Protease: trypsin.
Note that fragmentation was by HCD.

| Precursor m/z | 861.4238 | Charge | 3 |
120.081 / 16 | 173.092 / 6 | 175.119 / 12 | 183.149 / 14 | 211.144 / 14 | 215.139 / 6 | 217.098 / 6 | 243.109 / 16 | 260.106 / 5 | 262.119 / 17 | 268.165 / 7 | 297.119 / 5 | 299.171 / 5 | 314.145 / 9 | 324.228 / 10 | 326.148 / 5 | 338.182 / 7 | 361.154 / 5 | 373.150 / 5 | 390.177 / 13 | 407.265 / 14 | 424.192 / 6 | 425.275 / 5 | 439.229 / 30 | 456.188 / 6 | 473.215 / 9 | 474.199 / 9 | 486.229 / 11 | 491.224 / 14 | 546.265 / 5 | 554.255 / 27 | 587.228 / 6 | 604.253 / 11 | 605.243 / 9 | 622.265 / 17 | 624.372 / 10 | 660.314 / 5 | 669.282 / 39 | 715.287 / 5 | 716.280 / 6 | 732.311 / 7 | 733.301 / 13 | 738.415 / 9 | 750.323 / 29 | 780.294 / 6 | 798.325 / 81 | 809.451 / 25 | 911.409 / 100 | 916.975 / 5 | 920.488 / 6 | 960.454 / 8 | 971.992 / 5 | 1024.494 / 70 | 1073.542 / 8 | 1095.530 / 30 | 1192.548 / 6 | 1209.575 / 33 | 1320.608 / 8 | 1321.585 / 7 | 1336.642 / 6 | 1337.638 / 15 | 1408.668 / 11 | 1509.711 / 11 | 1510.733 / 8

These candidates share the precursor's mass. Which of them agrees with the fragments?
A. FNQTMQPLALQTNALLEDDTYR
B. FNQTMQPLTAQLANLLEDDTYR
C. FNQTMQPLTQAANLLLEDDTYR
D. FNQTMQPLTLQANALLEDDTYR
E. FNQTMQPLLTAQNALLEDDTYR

E = FNQTMQPLLTAQNALLEDDTYR.

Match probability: 0.99
Interpreted peaks: 120.081 [imm. F]; 173.092 [TA internal]; 175.119 [y1]; 183.149 [PL-CO internal]; 211.144 [PL internal]; 215.139 [LT internal]; 243.109 [NQ internal]; 260.106 [MQ internal]; 262.119 [b2]; 299.171 [NAL internal]; 314.145 [AQN internal]; 324.228 [PLL internal]; 338.182 [y2]; 361.154 [QTM internal]; 373.150 [b3-NH3]; 390.177 [b3]; 425.275 [PLLT internal]; 439.229 [y3]; 473.215 [b4-H2O]; 474.199 [b4-NH3]; 491.224 [b4]; 554.255 [y4]; 604.253 [b5-H2O]; 605.243 [b5-NH3]; 622.265 [b5]; 624.372 [PLLTAQ internal]; 660.314 [y11-H2O 2+]; 669.282 [y5]; 732.311 [b6-H2O]; 733.301 [b6-NH3]; 750.323 [b6]; 798.325 [y6]; 911.409 [y7]; 916.975 [y16 2+]; 960.454 [b8]; 971.992 [y17-H2O 2+]; 1024.494 [y8]; 1073.542 [b9]; 1095.530 [y9]; 1192.548 [y10-NH3]; 1209.575 [y10]; 1320.608 [y11-NH3]; 1337.638 [y11]; 1408.668 [y12]; 1509.711 [y13]